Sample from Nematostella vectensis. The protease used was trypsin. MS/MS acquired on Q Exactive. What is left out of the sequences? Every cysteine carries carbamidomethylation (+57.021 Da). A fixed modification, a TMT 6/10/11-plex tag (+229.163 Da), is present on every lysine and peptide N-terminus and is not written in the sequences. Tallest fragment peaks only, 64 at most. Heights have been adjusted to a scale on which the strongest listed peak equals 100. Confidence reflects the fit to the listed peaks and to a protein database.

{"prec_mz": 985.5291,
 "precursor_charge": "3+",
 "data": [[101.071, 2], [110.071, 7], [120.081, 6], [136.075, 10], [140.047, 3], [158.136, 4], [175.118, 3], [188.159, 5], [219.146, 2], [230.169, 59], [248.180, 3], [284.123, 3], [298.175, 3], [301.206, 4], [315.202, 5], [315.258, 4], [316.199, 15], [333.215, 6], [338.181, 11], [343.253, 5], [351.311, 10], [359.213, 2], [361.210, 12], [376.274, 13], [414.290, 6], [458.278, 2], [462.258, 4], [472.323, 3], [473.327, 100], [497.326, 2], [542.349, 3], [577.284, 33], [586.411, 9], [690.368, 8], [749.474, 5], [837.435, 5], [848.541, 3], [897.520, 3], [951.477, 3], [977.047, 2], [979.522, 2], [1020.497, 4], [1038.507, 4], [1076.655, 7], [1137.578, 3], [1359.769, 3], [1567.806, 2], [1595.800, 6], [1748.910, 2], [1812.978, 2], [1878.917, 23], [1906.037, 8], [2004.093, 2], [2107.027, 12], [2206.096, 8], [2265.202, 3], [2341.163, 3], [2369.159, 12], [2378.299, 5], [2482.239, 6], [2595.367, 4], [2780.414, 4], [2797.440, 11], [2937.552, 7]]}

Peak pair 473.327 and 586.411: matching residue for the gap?
Difference 113.084, in line with leucine or isoleucine (L/I) (residue mass 113.084).

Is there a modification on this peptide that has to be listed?
No.

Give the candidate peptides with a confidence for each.
MTDIFNSVSSQRPADVEVYIPK (99%)

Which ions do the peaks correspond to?
101.07 is immonium Q | 120.08 is immonium F | 136.08 is immonium Y | 230.17 is cleaved tag | 284.12 is int. PAD | 333.22 is a1 | 361.21 is b1 | 376.27 is y1 | 462.26 is b2 | 473.33 is y2 | 577.28 is b3 | 586.41 is y3 | 690.37 is b4 | 749.47 is y4 | 837.44 is b5 | 848.54 is y5 | 951.48 is b6 | 979.52 is p-H2O 3+ | 1020.50 is b7-H2O | 1038.51 is b7 | 1076.66 is y7 | 1137.58 is b8 | 1359.77 is y10 | 1567.81 is a12 | 1595.80 is b12 | 1878.92 is b15 | 2004.09 is y16 | 2107.03 is b17 | 2206.10 is b18 | 2265.20 is y18 | 2341.16 is a19 | 2369.16 is b19 | 2378.30 is y19 | 2482.24 is b20

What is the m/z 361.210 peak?
m/z 361.210 is identified as b1, representing the first residue (M), charge 1+.

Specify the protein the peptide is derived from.
Serpin domain-containing protein (NEMVEDRAFT_v1g122048, A7SKW7), residues 244 to 265.

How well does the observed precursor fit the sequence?
A theoretical m/z of 985.5281 puts the error at +1.0 ppm.